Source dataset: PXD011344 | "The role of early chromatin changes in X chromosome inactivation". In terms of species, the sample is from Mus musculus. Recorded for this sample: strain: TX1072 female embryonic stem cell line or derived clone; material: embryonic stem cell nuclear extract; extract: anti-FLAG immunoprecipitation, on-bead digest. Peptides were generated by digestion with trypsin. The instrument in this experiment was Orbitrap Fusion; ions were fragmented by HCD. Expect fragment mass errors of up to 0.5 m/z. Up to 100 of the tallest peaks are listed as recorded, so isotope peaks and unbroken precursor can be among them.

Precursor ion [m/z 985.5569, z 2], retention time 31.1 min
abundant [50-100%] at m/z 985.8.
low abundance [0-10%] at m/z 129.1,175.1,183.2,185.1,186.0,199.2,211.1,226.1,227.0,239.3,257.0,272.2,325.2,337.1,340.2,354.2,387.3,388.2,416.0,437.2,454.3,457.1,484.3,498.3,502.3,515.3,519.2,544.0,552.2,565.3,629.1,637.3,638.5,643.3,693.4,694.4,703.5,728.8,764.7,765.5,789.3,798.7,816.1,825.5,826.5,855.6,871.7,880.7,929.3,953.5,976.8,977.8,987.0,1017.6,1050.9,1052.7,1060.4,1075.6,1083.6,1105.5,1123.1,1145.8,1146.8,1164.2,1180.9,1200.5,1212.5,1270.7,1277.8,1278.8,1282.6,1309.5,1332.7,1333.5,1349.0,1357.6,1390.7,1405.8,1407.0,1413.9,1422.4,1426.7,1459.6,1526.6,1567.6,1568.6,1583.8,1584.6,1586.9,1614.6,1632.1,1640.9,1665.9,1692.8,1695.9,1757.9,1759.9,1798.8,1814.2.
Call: LPEPQKPQVKPPEDIVR
Assignment confidence: secure
PTMs: none
Elemental formula: C89H148N24O26
Calculated mass: 1969.0997 Da
Bond coverage: 12 of 16
Protein: Tight junction protein 1 (Tjp1, P39447)
Residues: 1325-1341
Neutral mass: 1969.099 Da
Ions assigned: {"175.1": "y1", "183.2": "a2", "211.1": "b2", "340.2": "b3", "387.3": "y3", "437.2": "b4", "484.3": "y4-H2O", "502.3": "y4", "565.3": "b5", "693.4": "b6", "694.4": "b6 isotope", "703.5": "y12 2+", "816.1": "y14 2+", "825.5": "y7", "826.5": "y7 isotope", "871.7": "y15-H2O 2+", "880.7": "y15 2+", "929.3": "y16 2+", "953.5": "y8", "976.8": "p-H2O 2+", "1017.6": "b9", "1052.7": "y9", "1145.8": "b10", "1146.8": "b10 isotope", "1277.8": "y11", "1278.8": "y11 isotope", "1405.8": "y12", "1583.8": "b14"}